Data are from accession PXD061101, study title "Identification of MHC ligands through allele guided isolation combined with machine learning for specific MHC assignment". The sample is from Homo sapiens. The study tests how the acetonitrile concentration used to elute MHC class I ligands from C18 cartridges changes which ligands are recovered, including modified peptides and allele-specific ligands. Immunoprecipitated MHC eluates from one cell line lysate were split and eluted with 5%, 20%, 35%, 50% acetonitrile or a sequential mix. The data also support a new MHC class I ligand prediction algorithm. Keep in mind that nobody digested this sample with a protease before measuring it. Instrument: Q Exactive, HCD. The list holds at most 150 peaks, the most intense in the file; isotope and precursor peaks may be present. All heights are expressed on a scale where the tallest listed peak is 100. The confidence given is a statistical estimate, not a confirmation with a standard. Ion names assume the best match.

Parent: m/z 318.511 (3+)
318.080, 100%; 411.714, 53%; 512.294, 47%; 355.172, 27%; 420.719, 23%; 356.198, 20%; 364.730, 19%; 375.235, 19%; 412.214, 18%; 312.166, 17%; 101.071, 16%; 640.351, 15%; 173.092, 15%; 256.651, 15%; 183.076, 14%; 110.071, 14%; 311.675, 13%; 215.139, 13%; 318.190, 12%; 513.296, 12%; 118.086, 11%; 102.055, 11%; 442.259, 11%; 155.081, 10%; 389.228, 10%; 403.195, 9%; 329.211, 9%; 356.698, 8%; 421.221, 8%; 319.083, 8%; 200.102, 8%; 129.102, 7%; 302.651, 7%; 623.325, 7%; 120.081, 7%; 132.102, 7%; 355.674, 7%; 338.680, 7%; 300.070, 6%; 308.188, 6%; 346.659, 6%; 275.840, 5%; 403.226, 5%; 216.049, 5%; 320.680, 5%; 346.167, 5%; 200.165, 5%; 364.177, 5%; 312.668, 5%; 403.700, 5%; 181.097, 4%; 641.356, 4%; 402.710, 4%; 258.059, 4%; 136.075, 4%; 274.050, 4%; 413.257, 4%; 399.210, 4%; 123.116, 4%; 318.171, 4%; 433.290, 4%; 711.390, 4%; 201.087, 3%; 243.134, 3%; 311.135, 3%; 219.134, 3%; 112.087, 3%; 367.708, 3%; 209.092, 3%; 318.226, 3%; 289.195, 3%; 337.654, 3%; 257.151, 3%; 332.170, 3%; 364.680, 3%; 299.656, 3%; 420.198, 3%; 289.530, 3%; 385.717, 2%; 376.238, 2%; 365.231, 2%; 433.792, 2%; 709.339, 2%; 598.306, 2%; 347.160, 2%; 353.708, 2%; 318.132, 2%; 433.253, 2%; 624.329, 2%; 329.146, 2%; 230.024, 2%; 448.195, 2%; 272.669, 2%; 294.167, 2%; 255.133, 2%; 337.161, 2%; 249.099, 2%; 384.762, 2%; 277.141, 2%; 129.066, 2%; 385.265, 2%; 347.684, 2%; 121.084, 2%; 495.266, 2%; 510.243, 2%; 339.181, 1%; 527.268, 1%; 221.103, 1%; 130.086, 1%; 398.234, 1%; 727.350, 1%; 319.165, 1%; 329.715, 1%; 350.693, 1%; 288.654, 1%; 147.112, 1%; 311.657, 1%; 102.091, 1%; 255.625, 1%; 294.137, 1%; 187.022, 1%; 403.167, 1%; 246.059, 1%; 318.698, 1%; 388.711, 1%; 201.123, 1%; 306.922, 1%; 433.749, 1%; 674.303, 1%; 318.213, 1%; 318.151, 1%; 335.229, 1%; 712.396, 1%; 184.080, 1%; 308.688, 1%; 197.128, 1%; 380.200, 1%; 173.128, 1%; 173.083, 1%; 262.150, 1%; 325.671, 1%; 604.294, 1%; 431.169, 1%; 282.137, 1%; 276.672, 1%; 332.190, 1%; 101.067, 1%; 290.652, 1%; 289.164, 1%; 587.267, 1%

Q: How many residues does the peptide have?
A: 8 residues.

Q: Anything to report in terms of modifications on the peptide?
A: No, none to report.

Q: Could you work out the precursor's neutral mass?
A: (m/z − 1.00728) × 3 = 952.511 Da.

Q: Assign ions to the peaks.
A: 132.102 y1 +L, 219.134 y2 +S, 375.235 y3 +R, 512.294 y4 +H, 256.651 y4(2+), 640.351 y5 +Q, 320.680 y5(2+), 711.390 y6 +A, 356.198 y6(2+), 420.719 y7(2+) +E, 243.134 b2 +LE, 411.714 b7(2+), 201.123 y2-18, 495.266 y4-17, 623.325 y5-17, 311.675 y5-18(2+), 312.166 y5-17(2+), 347.684 y6-17(2+), 402.710 b7-18(2+), 215.139 a2, 173.092 internal EA-28, 183.076 internal EA-18, 200.102 internal AQ, 201.087 internal EA, 294.167 internal HR, 311.135 internal EAQ-18, 329.146 internal EAQ, 337.161 internal AQH, 101.071 Imm-Q, 102.055 Imm-E, 110.071 Imm-H, 112.087 Imm-R-17, 184.080 internal EA-18 M+1, 257.151 y4(2+) M+1, 312.668 y5-17(2+) M+1, 356.698 y6(2+) M+1, 376.238 y3 M+1, 412.214 b7(2+) M+1, 421.221 y7(2+) M+1, 513.296 y4 M+1, 624.329 y5-17 M+1, 641.356 y5 M+1, 712.396 y6 M+1

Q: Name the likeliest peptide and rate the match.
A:
- LEAQHRSL	0.99

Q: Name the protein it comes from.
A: Tetratricopeptide repeat protein 17 (TTC17, Q96AE7), residues 348 to 355.

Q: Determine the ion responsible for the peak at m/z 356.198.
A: Ion y6(2+) is the peak at m/z 356.198: the last 6 residues (AQHRSL), charge 2+.

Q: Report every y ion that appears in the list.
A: y1, y2, y3, y4, y5, y6 and y7.